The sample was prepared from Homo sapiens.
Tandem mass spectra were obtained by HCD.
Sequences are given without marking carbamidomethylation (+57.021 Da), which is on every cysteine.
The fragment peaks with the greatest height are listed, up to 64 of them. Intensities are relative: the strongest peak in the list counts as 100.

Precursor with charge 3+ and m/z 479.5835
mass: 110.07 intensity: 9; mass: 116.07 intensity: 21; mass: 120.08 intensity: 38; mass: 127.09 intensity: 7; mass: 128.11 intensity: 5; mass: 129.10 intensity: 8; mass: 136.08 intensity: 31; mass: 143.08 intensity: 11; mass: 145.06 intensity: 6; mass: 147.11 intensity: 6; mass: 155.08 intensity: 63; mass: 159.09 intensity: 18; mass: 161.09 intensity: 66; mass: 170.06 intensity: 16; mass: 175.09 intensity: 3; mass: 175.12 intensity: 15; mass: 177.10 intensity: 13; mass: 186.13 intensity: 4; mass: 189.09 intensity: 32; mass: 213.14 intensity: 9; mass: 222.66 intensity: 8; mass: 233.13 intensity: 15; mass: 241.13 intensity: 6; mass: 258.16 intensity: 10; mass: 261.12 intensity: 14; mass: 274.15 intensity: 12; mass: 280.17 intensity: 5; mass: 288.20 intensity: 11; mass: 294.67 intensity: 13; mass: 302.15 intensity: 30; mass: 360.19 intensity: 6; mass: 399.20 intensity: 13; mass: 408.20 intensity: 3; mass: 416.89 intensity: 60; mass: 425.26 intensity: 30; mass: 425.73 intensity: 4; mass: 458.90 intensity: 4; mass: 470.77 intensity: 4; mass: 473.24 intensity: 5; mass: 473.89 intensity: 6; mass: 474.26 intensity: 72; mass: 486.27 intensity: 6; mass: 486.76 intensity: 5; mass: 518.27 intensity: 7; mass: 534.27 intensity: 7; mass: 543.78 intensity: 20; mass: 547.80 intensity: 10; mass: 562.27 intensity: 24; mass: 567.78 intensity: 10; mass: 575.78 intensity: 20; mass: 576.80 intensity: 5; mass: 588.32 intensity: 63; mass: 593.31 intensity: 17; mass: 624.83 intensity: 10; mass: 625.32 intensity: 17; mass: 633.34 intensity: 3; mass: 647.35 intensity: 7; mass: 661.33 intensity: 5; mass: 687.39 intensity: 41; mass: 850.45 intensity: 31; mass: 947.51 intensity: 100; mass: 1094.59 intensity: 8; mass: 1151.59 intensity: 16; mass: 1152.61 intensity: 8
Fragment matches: 175.12 is y1 +R; 288.20 is y2 +I; 425.26 is y3 +H; 213.14 is y3 2+; 588.32 is y4 +Y; 294.67 is y4 2+; 687.39 is y5 +V; 850.45 is y6 +Y; 425.73 is y6 2+; 947.51 is y7 +P; 474.26 is y7 2+; 547.80 is y8 2+ +F; 1151.59 is y9 +G; 624.83 is y10 2+ +P; 416.89 is y10 3+; 189.09 is b2 +TS; 161.09 is a2; 127.09 is int. PG-CO; 155.08 is int. PG; 233.13 is int. PY-CO; 261.12 is int. PY; 302.15 is int. PGF; 360.19 is int. PYV; 399.20 is int. PGFP; 562.27 is int. PGFPY; 661.33 is int. PGFPYV; 110.07 is H immonium; 120.08 is F immonium; 136.08 is Y immonium
Assignment: TSPGFPYVYHIR (confidence 99%)
Mods: none | Formula: C69H97N17O17 | Theoretical neutral mass: 1435.7248 Da | Bond coverage: 10 of 11 | Protein's organism: Homo sapiens | Precursor neutral mass: 1435.729 Da | Order not shown by the fragments: T1-S2